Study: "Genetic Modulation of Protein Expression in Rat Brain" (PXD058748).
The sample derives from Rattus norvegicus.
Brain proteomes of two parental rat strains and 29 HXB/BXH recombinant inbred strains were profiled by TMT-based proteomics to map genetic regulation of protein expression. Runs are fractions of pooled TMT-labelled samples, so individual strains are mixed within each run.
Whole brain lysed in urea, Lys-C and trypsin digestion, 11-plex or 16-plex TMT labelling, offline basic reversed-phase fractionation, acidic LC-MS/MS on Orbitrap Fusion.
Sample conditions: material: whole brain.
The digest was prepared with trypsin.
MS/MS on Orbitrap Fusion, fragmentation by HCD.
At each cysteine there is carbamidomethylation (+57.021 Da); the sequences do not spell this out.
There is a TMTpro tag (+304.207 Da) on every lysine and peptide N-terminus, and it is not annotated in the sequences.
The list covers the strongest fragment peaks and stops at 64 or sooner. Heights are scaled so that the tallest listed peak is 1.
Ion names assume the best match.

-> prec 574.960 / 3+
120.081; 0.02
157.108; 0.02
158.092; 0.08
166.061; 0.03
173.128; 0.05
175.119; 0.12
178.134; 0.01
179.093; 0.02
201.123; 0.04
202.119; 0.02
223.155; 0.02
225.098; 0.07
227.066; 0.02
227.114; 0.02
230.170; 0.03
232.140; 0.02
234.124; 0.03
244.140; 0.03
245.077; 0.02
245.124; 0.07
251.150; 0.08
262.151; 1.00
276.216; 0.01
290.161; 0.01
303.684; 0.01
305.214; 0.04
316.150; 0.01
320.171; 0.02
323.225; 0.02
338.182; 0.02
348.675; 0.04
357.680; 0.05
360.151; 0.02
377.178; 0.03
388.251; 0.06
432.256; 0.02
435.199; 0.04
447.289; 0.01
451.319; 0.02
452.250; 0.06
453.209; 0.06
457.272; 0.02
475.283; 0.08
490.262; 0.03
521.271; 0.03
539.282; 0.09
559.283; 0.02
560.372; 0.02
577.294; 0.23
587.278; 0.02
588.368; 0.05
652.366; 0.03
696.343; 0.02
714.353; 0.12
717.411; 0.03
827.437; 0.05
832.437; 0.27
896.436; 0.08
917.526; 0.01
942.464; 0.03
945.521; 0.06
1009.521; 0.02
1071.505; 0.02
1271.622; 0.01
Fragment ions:
| m/z | ion |
|---|---|
| 175.119 | y1 +R |
| 262.151 | y2 +S |
| 377.178 | y3 +D |
| 490.262 | y4 +L |
| 577.294 | y5 +S |
| 714.353 | y6 +H |
| 357.680 | y6++ |
| 827.437 | y7 +L |
| 942.464 | y8 +D |
| 1071.505 | y9 +E |
| 1271.622 | y11 +SL |
| 452.250 | b1 +M[Oxidation] |
| 539.282 | b2 +S |
| 652.366 | b3 +L |
| 896.436 | b5 +ED |
| 1009.521 | b6 +L |
| 157.108 | y1-H2O |
| 158.092 | y1-NH3 |
| 244.140 | y2-H2O |
| 245.124 | y2-NH3 |
| 360.151 | y3-NH3 |
| 559.283 | y5-H2O |
| 696.343 | y6-H2O |
| 348.675 | y6-H2O++ |
| 475.283 | b2-CH4SO |
| 521.271 | b2-H2O |
| 588.368 | b3-CH4SO |
| 717.411 | b4-CH4SO |
| 832.437 | b5-CH4SO |
| 945.521 | b6-CH4SO |
| 173.128 | SL-CO internal |
| 201.123 | SL internal |
| 223.155 | LH-CO internal |
| 225.098 | HS internal |
| 227.066 | ED-H2O internal |
| 245.077 | ED internal |
| 251.150 | LH internal |
| 316.150 | SLD internal |
| 320.171 | LHS-H2O internal |
| 338.182 | LHS internal |
| 453.209 | DLHS internal |
| 305.214 | tag ion |
Likeliest peptide: M[Oxidation]SLEDLHSLDSR, probability 99%
Chemical formula: C65[13C]7H120N18[15N]2O26S
Cleavages seen: 11 of 11
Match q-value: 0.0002
Protein: Ubiquitin carboxyl-terminal hydrolase CYLD (Cyld, Q66H62)
Location: 915-926
Order not fixed by the main ion series: none